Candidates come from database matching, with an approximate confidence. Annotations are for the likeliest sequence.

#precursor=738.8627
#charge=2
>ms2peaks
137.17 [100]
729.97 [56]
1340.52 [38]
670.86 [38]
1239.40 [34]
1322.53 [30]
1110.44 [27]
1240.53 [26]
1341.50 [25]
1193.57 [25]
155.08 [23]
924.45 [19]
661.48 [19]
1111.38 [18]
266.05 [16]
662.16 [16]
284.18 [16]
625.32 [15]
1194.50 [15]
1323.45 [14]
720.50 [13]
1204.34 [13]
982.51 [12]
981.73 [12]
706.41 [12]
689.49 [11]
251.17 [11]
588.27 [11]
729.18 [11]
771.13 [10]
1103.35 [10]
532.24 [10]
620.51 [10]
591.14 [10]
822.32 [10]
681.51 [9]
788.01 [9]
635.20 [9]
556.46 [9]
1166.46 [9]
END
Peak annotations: 137.17 [y1-H2O], 155.08 [y1], 266.05 [y2-H2O], 284.18 [y2], 620.51 [y9²⁺], 670.86 [y10²⁺], 729.97 [prec-H2O²⁺], 924.45 [y7], 1110.44 [y8], 1111.38 [y8 13C], 1193.57 [b9], 1194.50 [b9 13C], 1239.40 [y9], 1240.53 [y9 13C], 1322.53 [b10], 1323.45 [b10 13C], 1340.52 [y10], 1341.50 [y10 13C]
Ranking: {"K[Label:13C(6)15N(2)]TEWSR[Label:13C(6)15N(4)]EEEEK[Label:13C(6)15N(2)]": 0.99}
Monoisotopic mass: 1475.7103 Da
Precursor error: +0.4 ppm
Source protein: Cell division cycle 5-like protein (CDC5L, Q99459)
Protein's organism: Homo sapiens

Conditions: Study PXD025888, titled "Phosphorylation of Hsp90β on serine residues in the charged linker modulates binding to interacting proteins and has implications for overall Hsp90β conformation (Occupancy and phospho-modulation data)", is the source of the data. The sample was taken from Homo sapiens. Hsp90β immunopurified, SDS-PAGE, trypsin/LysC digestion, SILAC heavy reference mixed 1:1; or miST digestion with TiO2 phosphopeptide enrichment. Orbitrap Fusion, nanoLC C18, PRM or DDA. MS/MS acquired on Orbitrap Fusion. The fragment scans are low resolution (about ±0.5 m/z).